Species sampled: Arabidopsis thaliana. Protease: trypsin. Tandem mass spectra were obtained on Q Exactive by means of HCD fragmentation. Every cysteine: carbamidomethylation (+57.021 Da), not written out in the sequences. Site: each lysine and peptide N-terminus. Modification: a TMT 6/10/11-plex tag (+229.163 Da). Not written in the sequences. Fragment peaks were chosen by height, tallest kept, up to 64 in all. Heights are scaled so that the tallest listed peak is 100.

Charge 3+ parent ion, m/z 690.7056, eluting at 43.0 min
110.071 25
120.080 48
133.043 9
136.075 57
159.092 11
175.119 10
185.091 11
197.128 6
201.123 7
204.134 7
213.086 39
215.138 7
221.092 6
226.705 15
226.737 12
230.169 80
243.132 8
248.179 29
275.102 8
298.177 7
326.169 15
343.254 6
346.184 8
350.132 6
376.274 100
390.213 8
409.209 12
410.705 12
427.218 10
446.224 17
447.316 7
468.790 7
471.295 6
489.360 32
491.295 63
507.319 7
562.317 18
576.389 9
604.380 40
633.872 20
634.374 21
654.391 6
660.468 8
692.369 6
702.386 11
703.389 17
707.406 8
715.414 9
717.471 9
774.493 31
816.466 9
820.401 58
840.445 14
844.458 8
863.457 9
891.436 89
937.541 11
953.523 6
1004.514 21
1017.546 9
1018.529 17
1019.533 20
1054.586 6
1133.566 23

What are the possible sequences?
1. FNAEEAIEYGLIDK: high, 99%

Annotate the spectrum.
- 376.274: y_1
- 891.436: b_6
- 230.169: tag ion
- 820.401: b_5
- 136.075: immonium Y
- 120.080: immonium F
- 604.380: y_3
- 774.493: y_5
- 1133.566: b_8
- 1004.514: b_7
- 562.317: b_3
- 937.541: y_6
- 717.471: y_4
- 243.132: internal-IE
- 215.138: internal-IE-CO
- 221.092: internal-YG
- 350.132: internal-EYG

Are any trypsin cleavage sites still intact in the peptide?
None present.

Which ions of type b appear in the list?
b3, b5, b6, b7 and b8.

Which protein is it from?
ATP-dependent Clp protease proteolytic subunit-related protein 2, chloroplastic (CLPR2, Q9XJ36), residues 245 to 258 (other genes whose proteins hold it: 2).

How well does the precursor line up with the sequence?
The theoretical m/z is 690.7102, which gives an error of -6.6 ppm.